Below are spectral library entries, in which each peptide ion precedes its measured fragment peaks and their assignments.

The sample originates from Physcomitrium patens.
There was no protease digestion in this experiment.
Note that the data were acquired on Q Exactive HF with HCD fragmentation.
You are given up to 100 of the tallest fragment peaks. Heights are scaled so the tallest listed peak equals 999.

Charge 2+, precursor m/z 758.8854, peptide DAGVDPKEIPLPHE
129.102  244
136.076  108
138.055  336
144.065  78
149.045  69
159.076  63 a2
162.076  205
168.065  169
171.149  71
178.195  309
178.206  415
186.076  106
187.071  133 b2
187.108  97
204.087  134
207.113  58
207.123  84
216.097  71 a3
217.155  101
226.155  105
235.119  188
239.095  134
244.092  241 b3
271.140  59
272.124  104 int GVD
285.119  209 y2
299.061  513
315.166  75 a4
327.165  110
342.165  58
343.161  123 b4
355.069  155
356.118  60
359.028  143
364.163  83 y3-H2O
376.233  119
380.697  113
382.172  999 y3
384.236  82
392.226  72
398.203  83
400.232  65
402.249  87
415.037  181
418.243  78
420.259  195
429.087  142
454.304  58
458.189  195 b5
463.201  73
468.282  136 int PKEI
473.532  60
511.758  75 b10^2
530.295  423 y9^2
534.240  61
538.285  83
575.314  537
582.314  71
587.809  77 y10^2
592.308  361 y5
608.314  115 b12-NH3^2
608.816  133 b12-NH3^2+i
643.844  73
657.748  59
665.854  115 y12^2
678.419  229 int PKEIPL
683.337  70 b7
685.357  88 b13^2
686.347  96
687.022  99
701.375  115 y13^2
705.386  58 y6
706.402  59
714.696  71
750.377  122 prec-NH3^2
778.397  90
793.449  75
812.378  99 b8
844.942  68
864.921  78
884.469  72
891.523  146
906.438  113
915.450  111
915.965  61
916.452  133
925.462  368 b9
962.537  88 y8
963.457  173
963.563  97
964.459  191
972.467  365
988.045  71
1027.547  72
1029.004  109
1059.580  605 y9
1125.513  85
1135.597  683 b11
1174.608  212 y10
1286.632  159
Posterior probability: 0.99

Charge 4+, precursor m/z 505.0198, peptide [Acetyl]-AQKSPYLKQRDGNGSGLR
158.092  26 y1-NH3
167.055  50
169.097  230
173.093  28
175.119  72 y1
178.196  125
178.206  115
186.124  40
187.108  517
187.117  29
201.123  26
204.087  40
215.103  350
240.134  27
242.114  39 b2
244.118  78
262.129  196
279.134  26
283.140  184
286.140  102
299.062  184
301.060  153
358.731  28
360.029  40
361.027  25
396.547  36 y11^3
400.987  32
409.251  474
410.572  42
416.038  59
417.035  163
418.996  108
432.930  107
433.264  118
434.239  34 y12^3
437.237  38
457.241  42 b4
469.255  58
472.255  64 b12^3
472.503  163
472.753  165
477.250  33
483.241  26
487.266  999
489.058  43
489.275  31 y5
498.300  36
498.627  57
500.765  135 prec-NH3^4
501.015  163 prec-NH3^4+i
518.301  57
520.947  111 y14^3
529.327  65
530.268  204 y10^2
549.957  122 y15^3
554.293  34 b5
564.846  140
566.827  318
569.342  64
581.364  31
581.860  52
585.803  43 y11-NH3^2
586.652  27
589.853  25
591.304  30
592.656  125 y16^3
594.317  234 y11^2
604.862  61
607.327  28
613.373  955
615.354  688
629.336  55
629.669  117
634.841  30
635.341  43 y17^3
637.805  33
640.380  33
645.815  28
648.891  734
649.329  32
650.857  149 y12^2
661.362  27
662.891  94
663.392  179
663.871  48
672.375  265
678.362  27
707.894  88
709.335  29
713.380  84
717.356  36 b6
729.405  25
732.387  56 y13^2
780.915  91 y14^2
815.920  27 y15-NH3^2
824.432  67 y15^2
861.416  48
1035.596  49
1051.622  36
1132.643  68
Posterior probability: 0.99

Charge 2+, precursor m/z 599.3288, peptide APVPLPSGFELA
110.612  21
120.081  187 immonium F
123.117  72
124.112  14
129.102  26
133.065  23
133.086  45
141.102  22 a2
143.094  19
169.097  96 b2
177.102  16 int GF-CO
177.112  18
178.197  44
178.207  24
183.149  24 int PL-CO
184.133  24
184.169  14
197.129  45 int PV
202.107  104
203.139  260 y2
205.097  22 int GF
211.144  27 int PL
215.139  24 int EL-CO
216.123  33
225.124  21 int EL-H2O
240.171  16 a3
243.134  19 int EL
250.155  21 b3-H2O
260.149  38
268.166  108 b3
277.119  37 int FE
282.182  45
284.186  37
284.684  52
298.165  20
314.172  14 y3-H2O
325.723  14
334.140  27 int GFE
336.229  15
351.203  23
361.188  44
365.219  50 b4
371.219  45
379.235  14
384.736  43
385.237  52
389.183  40 int PSGF
391.744  15
395.230  25 int PLPS
407.266  36 int PVPL
414.748  16
419.746  27
421.173  14 int SGFE
426.275  17
433.743  15
450.308  76 a5
452.251  14 int PLPSG
460.288  23 b5-H2O
469.291  106
478.303  244 b5
485.286  53
490.231  31
498.814  18
499.265  29
500.215  22
518.225  237 int PSGFE
571.324  16
589.262  36
603.315  17
616.346  16
631.310  69 int PSGFEL
656.340  15
662.388  35 b7
670.357  24
685.390  18
700.368  48
701.382  16
702.347  21 y7-H2O
710.352  26
719.410  249 b8
720.356  117 y7
727.402  24
728.362  296
785.383  44
795.443  14
799.399  58
813.450  16
827.431  21
838.483  30 a9
841.446  38
848.466  15 b9-H2O
866.477  263 b9
896.452  14
898.469  27
924.482  16
930.494  35 y9
967.525  81 a10
977.510  42 b10-H2O
995.520  999 b10
1108.602  41 b11
Posterior probability: 0.99

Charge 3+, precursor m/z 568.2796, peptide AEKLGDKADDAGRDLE
148.060  98 y1
155.081  57
168.066  19
173.092  263 a2
178.195  15
178.205  48
186.076  24
187.071  22 int AD
201.087  188 b2
204.087  35
226.118  16
240.134  102 int EK-H2O
242.186  22 int KL
244.129  24 int DK
251.151  16
258.146  22 int EK
261.145  30 y2
283.140  17
311.172  18 b3-H2O
329.182  61 b3
353.698  18
362.702  22 b7-H2O^2
364.701  34
371.228  24 int EKL
371.709  15 b7^2
372.189  30 int GDKA
393.230  22
398.222  50 b8-H2O^2
407.227  72 b8^2
414.235  68 int KLGD
424.256  80 b4-H2O
442.266  166 b4
464.741  127 b9^2
481.567  86
485.273  24
487.215  42
495.583  31
495.912  114
501.220  28
501.587  529 y14^3
519.263  38
522.254  83 b10^2
525.266  23
536.262  16 y10-H2O^2
538.597  160
541.938  21
542.330  50
543.773  19
543.828  17
544.600  81 y15^3
545.264  148 y10^2
546.260  15
547.929  16
556.273  46
556.604  88
557.763  80
562.276  137 prec-H2O^3
589.295  215 y5
595.357  20
600.301  44
602.243  29
602.776  49 y11^2
613.366  32
614.308  77
621.805  21
622.283  48 y12-H2O^2
628.305  18
631.287  669 y12^2
631.847  16
660.331  334 y6
664.340  15 b13^2
671.376  16
678.350  38
678.825  39 y13-H2O^2
679.324  43 y13-H2O^2+i
687.828  999 y13^2
692.817  16
713.334  22 b14-NH3^2
715.327  46
721.847  47 b14^2
728.394  30
742.409  61 b7
742.872  50 y14-H2O^2
743.267  15
743.366  51 y14-NH3^2
751.876  713 y14^2
760.376  15
764.393  35
775.358  272 y7
778.390  76 b15^2
786.363  19
807.390  22 y15-H2O^2
816.398  66 y15^2
843.418  26
890.385  337 y8
928.478  21 b9
961.421  241 y9
1043.502  15 b10
1089.513  37 y10
1261.563  27 y12
Posterior probability: 0.99

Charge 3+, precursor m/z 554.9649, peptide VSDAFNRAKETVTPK
138.055  80
143.118  65
147.113  30 y1
148.060  33
159.076  60
159.113  165 a2
169.097  61 b2-H2O
171.113  82
173.092  35
173.128  29 int TV-CO
178.203  111
183.149  27
187.107  164 b2
197.128  33
199.071  36
201.086  27
201.123  53 int TV
204.086  36
217.082  28
226.155  52 y2-H2O
227.066  28
229.118  36
240.134  54
244.165  226 y2
245.113  49
247.128  84
247.143  28
285.155  35
288.155  36
302.135  49 b3
341.109  74
345.213  42 y3
348.188  46
356.193  30
412.147  52
449.236  119
492.931  42 y13^3
493.267  46 y13^3+i
521.943  82 y14^3
547.249  28
548.962  66 prec-H2O^3
572.328  47 y10^2
584.264  30
595.634  28
595.968  41
602.281  58
604.846  27
606.360  30
607.349  41
612.298  103
619.647  46
626.348  30
643.876  41
645.861  108 y11^2
647.334  45
652.316  31
652.872  29
653.871  78
656.884  50
657.659  29
662.866  60
671.869  30
672.877  31
674.371  56 y6
681.380  166 y12^2
688.394  29
694.399  127
701.357  30 b13-H2O^2
712.400  30
721.404  86
721.905  91
727.325  51
729.276  27
729.778  35
729.888  48 y13-H2O^2
733.328  34
738.894  564 y13^2
749.912  47
758.920  161
760.401  40
770.939  32
773.403  93 y14-H2O^2
773.902  118 y14-NH3^2
775.428  29
782.410  999 y14^2
784.356  41
787.403  51
792.871  40
808.449  72
814.356  47
826.361  40
844.368  56
887.486  51
1010.424  37
1010.546  28
1041.481  35
1215.614  30
1233.616  39
1302.645  30
1320.655  44
Posterior probability: 0.99